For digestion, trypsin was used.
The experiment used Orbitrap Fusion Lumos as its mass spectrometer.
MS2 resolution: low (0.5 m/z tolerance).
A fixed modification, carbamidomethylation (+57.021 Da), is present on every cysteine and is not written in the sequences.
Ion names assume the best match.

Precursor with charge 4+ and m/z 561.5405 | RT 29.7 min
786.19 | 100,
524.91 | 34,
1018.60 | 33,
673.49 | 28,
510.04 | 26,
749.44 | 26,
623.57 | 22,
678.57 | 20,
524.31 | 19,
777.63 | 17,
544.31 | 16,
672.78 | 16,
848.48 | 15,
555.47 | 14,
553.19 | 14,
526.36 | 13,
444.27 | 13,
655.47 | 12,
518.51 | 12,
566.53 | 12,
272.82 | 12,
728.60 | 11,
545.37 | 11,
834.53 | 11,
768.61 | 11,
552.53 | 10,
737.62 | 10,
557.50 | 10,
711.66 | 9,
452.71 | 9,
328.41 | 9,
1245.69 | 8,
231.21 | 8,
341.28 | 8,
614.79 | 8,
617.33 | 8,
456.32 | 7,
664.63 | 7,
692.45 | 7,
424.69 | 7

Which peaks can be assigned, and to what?
341.28	y3 +HGK
456.32	y4 +D
555.47	y5 +V
692.45	y6 +H
749.44	y7 +G
848.48	y8 +V
424.69	y8(2+)
1018.60	y10 +GL
510.04	y10(2+)
566.53	y11(2+) +I
1245.69	y12 +N
623.57	y12(2+)
672.78	y13(2+) +V
737.62	y14(2+) +E
786.19	y15(2+) +P
524.31	y15(3+)
231.21	b2 +TE
444.27	b4 +VN
664.63	y13-NH3(2+)
728.60	y14-H2O(2+)

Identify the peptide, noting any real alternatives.
TEVNTQPEVNIGLVGHVDHGK
Assignment confidence: secure

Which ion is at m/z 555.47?
It is y5 at m/z 555.47: the last 5 residues (VDHGK), charge 1+.

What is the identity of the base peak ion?
Peak m/z 786.19 -> y15(2+): the last 15 residues (PEVNIGLVGHVDHGK), charge 2+.

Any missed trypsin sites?
No.

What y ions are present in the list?
y3, y4, y5, y6, y7, y8, y10, y11, y12, y13, y14 and y15.